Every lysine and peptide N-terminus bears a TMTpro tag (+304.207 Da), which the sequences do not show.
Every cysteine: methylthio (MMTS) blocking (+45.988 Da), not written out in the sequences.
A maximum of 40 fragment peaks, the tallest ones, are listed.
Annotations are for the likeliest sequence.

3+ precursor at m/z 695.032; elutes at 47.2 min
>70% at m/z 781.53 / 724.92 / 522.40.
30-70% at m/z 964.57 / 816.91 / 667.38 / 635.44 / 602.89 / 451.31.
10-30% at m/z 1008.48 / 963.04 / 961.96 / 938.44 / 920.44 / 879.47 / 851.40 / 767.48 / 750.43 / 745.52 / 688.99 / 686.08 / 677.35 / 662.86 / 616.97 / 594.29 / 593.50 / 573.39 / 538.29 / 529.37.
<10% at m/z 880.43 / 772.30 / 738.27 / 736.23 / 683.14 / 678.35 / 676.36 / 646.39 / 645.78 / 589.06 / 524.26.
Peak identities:
* 724.92 = b(11)++
* 522.40 = y(2)
* 781.53 = b(12)++
* 451.31 = y(1)
* 816.91 = b(13)++
* 602.89 = b(9)++
* 667.38 = b(10)++
* 635.44 = y(3)
* 750.43 = y(4)
* 879.47 = y(5)
* 938.44 = b(7)
* 594.29 = b(3)
* 538.29 = b(8)++
* 688.99 = precursor-H2O+++
* 529.37 = b(8)-H2O++
* 745.52 = y(11)++
* 851.40 = b(6)
* 1008.48 = y(6)
* 920.44 = b(7)-H2O
* 573.39 = y(7)++
* 616.97 = y(8)++
* 880.43 = y(5) isotope
* 738.27 = b(5)
* 736.23 = y(11)-H2O++
* 772.30 = b(12)-H2O++
Best hit: SSDGSLSHEEDLAK
Posterior probability: 99%
Other candidates: none in contention
PTMs: only the fixed ones | Formula: C75[13C]14H145N19[15N]4O33 | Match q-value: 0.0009 | Source protein: Liprin-alpha-1 (PPFIA1, Q13136) | Location: 238-251 | Protein's organism: Homo sapiens | Precursor neutral mass: 2082.074 Da | Order taken from the database: S1-D3, G4-S5

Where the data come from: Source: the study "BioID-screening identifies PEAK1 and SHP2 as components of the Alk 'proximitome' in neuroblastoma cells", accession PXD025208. Sample organism: Homo sapiens. The sample: strain: neuroblastoma cell line expressing inducible ALK-BirA*; material: cells; extract: streptavidin pull-down of biotinylated proteins. Enzyme: trypsin. Which instrument and fragmentation? Orbitrap Fusion Lumos and CID. Fragment tolerance: 0.5 m/z.